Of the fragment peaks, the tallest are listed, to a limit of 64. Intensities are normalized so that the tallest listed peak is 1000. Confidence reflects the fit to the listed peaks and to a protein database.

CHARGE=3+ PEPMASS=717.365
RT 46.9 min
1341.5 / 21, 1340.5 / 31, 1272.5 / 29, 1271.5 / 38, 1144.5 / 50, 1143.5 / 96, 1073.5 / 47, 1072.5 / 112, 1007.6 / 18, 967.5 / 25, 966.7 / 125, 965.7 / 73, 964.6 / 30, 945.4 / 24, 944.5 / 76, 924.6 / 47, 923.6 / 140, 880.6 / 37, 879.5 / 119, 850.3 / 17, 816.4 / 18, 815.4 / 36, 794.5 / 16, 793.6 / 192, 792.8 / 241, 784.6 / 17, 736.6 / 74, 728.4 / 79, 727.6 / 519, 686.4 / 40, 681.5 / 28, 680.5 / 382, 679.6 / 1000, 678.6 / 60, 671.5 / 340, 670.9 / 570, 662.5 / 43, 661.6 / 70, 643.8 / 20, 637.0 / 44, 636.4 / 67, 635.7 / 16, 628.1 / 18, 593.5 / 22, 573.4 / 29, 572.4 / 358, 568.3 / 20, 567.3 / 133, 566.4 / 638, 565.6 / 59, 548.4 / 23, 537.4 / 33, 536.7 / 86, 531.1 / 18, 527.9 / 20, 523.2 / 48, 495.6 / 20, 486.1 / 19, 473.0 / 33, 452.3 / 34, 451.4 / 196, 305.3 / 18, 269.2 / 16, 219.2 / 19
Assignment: (+304.21)-FINMNGLM(+15.99)DDPMK(+304.21)
Conf.: 0.95
Elemental formula: C79[13C]14H152N22[15N]2O27S3; Theoretical neutral mass: 2149.0831 Da; Explained intensity: 35%; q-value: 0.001; Precursor neutral mass: 2149.073 Da; Order not shown by the fragments: F1-I2, N3-M4, N5-M12
Annotated peaks: 451.4 -> y1; 537.4 -> a2; 565.6 -> b2; 670.9 -> y9(2+); 679.6 -> y3 or b3; 727.6 -> b10-H2O(2+) or y10-H2O(2+); 964.6 -> b6-NH3

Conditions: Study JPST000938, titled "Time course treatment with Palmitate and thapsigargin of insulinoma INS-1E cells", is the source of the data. This sample is of Rattus rattus origin. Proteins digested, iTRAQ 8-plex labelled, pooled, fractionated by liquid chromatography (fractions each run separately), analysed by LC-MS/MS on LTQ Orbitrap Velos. Experimental condition: material: INS-1E insulinoma cells; strain: INS-1E. Protein digestion was performed with trypsin. Acquired on LTQ Orbitrap Velos with CID. Fragments were measured at unit resolution, so match them within 0.5 m/z.